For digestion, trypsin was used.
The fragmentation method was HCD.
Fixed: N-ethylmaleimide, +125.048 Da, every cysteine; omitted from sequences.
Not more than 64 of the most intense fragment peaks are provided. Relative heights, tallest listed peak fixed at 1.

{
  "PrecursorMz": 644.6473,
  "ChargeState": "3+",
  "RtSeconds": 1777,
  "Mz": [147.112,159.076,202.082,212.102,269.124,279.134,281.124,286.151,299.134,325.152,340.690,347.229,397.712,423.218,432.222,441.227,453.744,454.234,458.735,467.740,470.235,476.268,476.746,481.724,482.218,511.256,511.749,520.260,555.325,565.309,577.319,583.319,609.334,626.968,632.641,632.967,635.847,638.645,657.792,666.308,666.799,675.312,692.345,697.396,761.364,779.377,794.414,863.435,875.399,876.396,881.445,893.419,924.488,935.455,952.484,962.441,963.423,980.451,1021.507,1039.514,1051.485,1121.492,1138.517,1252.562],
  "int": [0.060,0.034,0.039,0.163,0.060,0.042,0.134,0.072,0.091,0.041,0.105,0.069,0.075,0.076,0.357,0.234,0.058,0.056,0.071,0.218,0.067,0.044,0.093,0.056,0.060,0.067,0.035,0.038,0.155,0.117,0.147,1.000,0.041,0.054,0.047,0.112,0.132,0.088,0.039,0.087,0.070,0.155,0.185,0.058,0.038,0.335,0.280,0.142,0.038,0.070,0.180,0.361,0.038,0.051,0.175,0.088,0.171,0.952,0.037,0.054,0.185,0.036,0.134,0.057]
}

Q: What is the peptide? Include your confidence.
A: {"ERPSLPNSASNSDTETVK": "very strong"}

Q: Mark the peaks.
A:
mz,ion
583.319,b5
980.451,y9
893.419,y8
432.222,b8-H2O(2+)
779.377,y7
794.414,b7
441.227,b8(2+)
467.740,b9-H2O(2+)
692.345,y6
1051.485,y10
881.445,b8
952.484,b9
963.423,y9-NH3
212.102,internal PN
555.325,a5
675.312,y13(2+)
577.319,y5
863.435,b8-H2O
1138.517,y11
281.124,internal PNS-H2O
565.309,b5-H2O
340.690,b6(2+)
476.746,b9(2+)
299.134,internal PNS
638.645,precursor-H2O(3+)
962.441,y9-H2O
666.308,y13-H2O(2+)
397.712,b7(2+)
286.151,b2
666.799,y13-NH3(2+)
876.396,y8-NH3
347.229,y3
511.256,b10-H2O(2+)
470.235,b4
269.124,b2-NH3
482.218,y9-NH3(2+)
147.112,y1
1252.562,y12
481.724,y9-H2O(2+)
1039.514,b10
935.455,b9-NH3
476.268,y4
202.082,internal NS
761.364,y7-H2O
520.260,b10(2+)
924.488,a9
1021.507,b10-H2O
1121.492,y11-NH3
511.749,b10-NH3(2+)
159.076,internal SA

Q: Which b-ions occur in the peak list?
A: b2, b4, b5, b6, b7, b8, b9 and b10.

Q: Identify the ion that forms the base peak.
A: What appears at m/z 583.319 is b5, namely the first 5 residues (ERPSL), charge 1+.

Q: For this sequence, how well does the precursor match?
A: Calculated m/z 644.6483 implies an error of -1.6 ppm.

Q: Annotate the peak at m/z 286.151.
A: m/z 286.151 is assigned as b2, that is, the first 2 residues (ER), charge 1+.